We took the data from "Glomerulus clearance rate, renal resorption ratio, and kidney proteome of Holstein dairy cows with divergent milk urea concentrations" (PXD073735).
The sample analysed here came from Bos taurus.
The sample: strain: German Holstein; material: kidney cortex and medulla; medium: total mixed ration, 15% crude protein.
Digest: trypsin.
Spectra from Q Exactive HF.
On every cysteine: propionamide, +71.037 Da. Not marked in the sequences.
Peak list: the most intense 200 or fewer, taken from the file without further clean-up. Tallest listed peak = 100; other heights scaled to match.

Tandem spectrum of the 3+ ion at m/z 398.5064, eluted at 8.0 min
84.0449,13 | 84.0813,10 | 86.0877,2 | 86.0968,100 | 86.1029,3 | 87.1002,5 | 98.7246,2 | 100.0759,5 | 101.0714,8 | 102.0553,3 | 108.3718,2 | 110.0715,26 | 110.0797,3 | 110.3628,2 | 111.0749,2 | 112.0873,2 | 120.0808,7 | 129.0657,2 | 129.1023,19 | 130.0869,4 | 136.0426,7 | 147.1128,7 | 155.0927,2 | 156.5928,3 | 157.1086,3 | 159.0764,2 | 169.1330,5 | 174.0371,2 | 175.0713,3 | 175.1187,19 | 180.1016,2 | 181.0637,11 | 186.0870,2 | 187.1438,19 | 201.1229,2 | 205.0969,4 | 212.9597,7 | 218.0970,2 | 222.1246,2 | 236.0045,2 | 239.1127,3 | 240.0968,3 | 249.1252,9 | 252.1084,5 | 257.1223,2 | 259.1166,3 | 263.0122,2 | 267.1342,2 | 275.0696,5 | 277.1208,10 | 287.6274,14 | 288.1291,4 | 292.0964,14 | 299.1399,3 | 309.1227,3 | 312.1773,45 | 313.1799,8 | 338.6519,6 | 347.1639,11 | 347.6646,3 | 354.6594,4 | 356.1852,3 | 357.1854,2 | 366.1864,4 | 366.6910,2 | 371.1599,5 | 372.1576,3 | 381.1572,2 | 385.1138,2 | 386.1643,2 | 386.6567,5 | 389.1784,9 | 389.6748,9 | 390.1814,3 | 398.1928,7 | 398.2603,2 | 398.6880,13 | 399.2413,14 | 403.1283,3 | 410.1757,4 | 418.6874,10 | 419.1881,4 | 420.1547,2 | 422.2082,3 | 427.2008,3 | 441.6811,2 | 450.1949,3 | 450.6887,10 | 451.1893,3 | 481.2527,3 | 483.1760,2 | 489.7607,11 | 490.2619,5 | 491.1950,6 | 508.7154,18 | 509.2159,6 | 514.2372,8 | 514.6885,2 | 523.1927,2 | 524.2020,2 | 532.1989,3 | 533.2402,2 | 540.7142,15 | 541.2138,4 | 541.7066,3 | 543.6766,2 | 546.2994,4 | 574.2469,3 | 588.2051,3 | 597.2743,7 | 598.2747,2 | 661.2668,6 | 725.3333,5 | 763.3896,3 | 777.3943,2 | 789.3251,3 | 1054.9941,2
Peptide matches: {"IM[Dioxidation]QQM[Oxidation]SDHR": "strong"}
Theoretical neutral mass: 1192.4965 Da
Mass error: +0.7 ppm
Cleavages seen: 8 of 8
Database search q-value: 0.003
Observed mass: 1192.497 Da
Order taken from the database: none
Fragment matches:
  84.04 imm(Q-NH3)
  86.10 imm(L/I)
  87.10 imm(L/I) 13C
  101.07 imm(Q)
  110.07 imm(H)
  111.07 imm(H) 13C
  112.09 imm(R-NH3)
  156.59 y2++
  157.11 y1-H2O
  175.12 y1
  205.10 y3-H2O++
  249.13 a2
  257.12 internal-QQ
  277.12 b2
  292.10 internal-M[Dioxidation]Q
  312.18 y2
  313.18 y2 13C
  386.16 y6-H2O++
  386.66 y6-NH3++
  410.18 y3-NH3
  420.15 internal-M[Dioxidation]QQ
  427.20 y3
  450.19 y7-H2O++
  450.69 y7-NH3++
  451.19 y7-NH3++ 13C
  491.20 internal-QQM[Oxidation]S
  508.72 y8-CH4SO++
  509.22 y8-CH4SO++ 13C
  514.24 y4
  532.20 y8-NH3++
  533.24 b4
  540.71 y8++
  541.21 y8++ 13C
  597.27 y5-CH4SO
  598.27 y5-CH4SO 13C
  661.27 y5
  725.33 y6-CH4SO
  789.33 y6